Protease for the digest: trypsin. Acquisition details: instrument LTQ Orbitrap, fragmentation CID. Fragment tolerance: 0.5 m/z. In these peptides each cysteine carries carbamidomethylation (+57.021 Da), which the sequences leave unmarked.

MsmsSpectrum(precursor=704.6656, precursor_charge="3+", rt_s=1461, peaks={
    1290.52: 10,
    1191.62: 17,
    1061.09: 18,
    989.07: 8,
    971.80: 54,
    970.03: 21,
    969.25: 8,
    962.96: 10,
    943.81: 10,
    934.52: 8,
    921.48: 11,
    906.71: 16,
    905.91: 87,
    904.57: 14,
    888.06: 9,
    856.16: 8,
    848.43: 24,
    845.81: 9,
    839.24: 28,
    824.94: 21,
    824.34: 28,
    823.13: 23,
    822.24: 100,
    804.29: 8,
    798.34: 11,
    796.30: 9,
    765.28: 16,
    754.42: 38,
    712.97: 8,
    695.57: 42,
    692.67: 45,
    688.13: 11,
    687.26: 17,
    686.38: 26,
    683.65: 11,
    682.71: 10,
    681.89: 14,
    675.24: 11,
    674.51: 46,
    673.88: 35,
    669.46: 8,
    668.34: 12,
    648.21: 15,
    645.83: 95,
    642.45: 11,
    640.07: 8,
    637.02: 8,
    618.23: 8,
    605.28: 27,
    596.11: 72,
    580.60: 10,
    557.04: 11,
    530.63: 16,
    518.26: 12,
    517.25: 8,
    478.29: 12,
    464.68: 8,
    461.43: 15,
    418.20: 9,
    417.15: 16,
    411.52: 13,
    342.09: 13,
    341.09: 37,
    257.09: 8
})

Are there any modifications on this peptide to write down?
No, there is none to report.

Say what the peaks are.
y3 = 417.15, y8++ = 461.43, y4 = 518.26, b10++ = 530.63, b11++ = 596.11, y5 = 605.28, b12++ = 645.83, y17+++ = 648.21, b13++ = 674.51, b14++ = 754.42, y6 = 765.28, y14++ = 796.30, b15++ = 798.34, y7-H2O = 804.29, y7 = 822.24, y7 isotope = 823.13, y15++ = 824.34, b16++ = 848.43, y16++ or b17++ = 905.91, y8 = 921.48, b18++ = 969.25, y17++ = 971.80, b11 = 1191.62, b12 = 1290.52

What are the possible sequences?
{"VAMYGDRPVAMVGCSTNQR": "high, 99%"}